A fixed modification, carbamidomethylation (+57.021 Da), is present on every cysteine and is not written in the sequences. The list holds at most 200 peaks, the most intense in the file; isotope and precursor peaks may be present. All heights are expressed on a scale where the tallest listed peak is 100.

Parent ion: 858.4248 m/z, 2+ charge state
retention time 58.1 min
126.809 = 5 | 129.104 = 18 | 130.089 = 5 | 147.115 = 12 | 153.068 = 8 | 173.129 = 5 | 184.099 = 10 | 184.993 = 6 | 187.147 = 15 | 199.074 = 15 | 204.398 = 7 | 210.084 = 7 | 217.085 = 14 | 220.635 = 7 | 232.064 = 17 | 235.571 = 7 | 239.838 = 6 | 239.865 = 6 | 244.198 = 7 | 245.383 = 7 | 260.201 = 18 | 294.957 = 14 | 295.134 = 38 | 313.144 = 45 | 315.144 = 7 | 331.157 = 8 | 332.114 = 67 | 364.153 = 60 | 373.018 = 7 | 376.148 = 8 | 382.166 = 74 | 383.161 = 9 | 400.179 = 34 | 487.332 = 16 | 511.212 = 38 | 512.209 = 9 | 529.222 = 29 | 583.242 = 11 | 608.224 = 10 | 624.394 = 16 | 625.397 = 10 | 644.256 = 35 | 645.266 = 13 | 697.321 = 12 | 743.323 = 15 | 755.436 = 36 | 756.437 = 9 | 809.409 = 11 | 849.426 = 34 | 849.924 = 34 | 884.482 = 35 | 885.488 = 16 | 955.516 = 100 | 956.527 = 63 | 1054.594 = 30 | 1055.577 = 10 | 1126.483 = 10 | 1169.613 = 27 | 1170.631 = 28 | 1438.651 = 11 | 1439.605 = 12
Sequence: (+43.01)-TVSSEDVAEMHNILK
Match confidence: 99%
Elemental formula: C71H118N20O27S
Theoretical neutral mass: 1714.8196 Da
Error: +9.0 ppm
Precursor neutral mass: 1714.835 Da
Assignments: 129.104 y1-H2O+, 130.089 y1-NH3+, 147.115 y1+, 199.074 int SE-H2O, 217.085 int SE, 260.201 y2+, 332.114 int SED, 487.332 y4+, 624.394 y5+, 625.397 y5+ isotope, 644.256 b6-H2O+, 743.323 b7-H2O+, 755.436 y6+, 756.437 y6+ isotope, 849.426 parent-H2O++, 849.924 parent-H2O++ isotope, 884.482 y7+, 885.488 y7+ isotope, 955.516 y8+, 956.527 y8+ isotope, 1054.594 y9+, 1169.613 y10+, 1438.651 b13-H2O+

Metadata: The analysed material came from Homo sapiens. Cleaved with trypsin. Fragmentation method: HCD.